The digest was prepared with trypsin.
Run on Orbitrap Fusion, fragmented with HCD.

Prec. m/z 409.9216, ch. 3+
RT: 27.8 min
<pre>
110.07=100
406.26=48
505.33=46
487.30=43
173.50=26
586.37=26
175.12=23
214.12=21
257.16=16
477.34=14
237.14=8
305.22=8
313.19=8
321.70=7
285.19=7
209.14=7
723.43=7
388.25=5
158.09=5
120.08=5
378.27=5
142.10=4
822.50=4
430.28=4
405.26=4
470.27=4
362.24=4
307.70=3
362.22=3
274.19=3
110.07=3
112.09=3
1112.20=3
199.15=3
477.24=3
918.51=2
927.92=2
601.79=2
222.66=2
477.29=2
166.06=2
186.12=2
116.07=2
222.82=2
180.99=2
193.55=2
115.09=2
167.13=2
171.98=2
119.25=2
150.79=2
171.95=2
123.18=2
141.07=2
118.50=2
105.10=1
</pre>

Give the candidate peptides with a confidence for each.
[TMTpro]-TVHVGGVVR
Probability: 99%

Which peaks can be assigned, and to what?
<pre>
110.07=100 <imm H>
406.26=48 <b(1)>
505.33=46 <b(2)>
487.30=43 <y(5)>
173.50=26 <?>
586.37=26 <y(6)>
175.12=23 <y(1)>
214.12=21 <internal VGG>
257.16=16 <y(2)-NH3>
477.34=14 <a(2)>
237.14=8 <internal VH>
305.22=8 <cleaved tag>
313.19=8 <internal VGGV>
321.70=7 <b(3)^2>
285.19=7 <?>
209.14=7 <internal VH-CO>
723.43=7 <y(7)>
388.25=5 <?>
158.09=5 <y(1)-NH3>
120.08=5 <?>
378.27=5 <a(1)>
142.10=4 <?>
822.50=4 <y(8)>
430.28=4 <y(4)>
405.26=4 <?>
470.27=4 <y(5)-NH3>
362.24=4 <?>
307.70=3 <?>
362.22=3 <y(7)^2>
274.19=3 <y(2)>
110.07=3 <?>
112.09=3 <imm R-NH3>
1112.20=3 <?>
199.15=3 <internal VV>
477.24=3 <?>
918.51=2 <?>
927.92=2 <?>
601.79=2 <?>
222.66=2 <?>
477.29=2 <?>
166.06=2 <?>
186.12=2 <?>
116.07=2 <?>
222.82=2 <?>
180.99=2 <?>
193.55=2 <?>
115.09=2 <?>
167.13=2 <?>
171.98=2 <?>
119.25=2 <?>
150.79=2 <?>
171.95=2 <?>
123.18=2 <?>
141.07=2 <?>
118.50=2 <?>
105.10=1 <?>
</pre>

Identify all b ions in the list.
b1, b2 and b3.

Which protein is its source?
Ribosome biogenesis protein BOP1 (Bop1, P97452), residues 436 to 444.

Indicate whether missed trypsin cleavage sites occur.
Missed cleavages: none.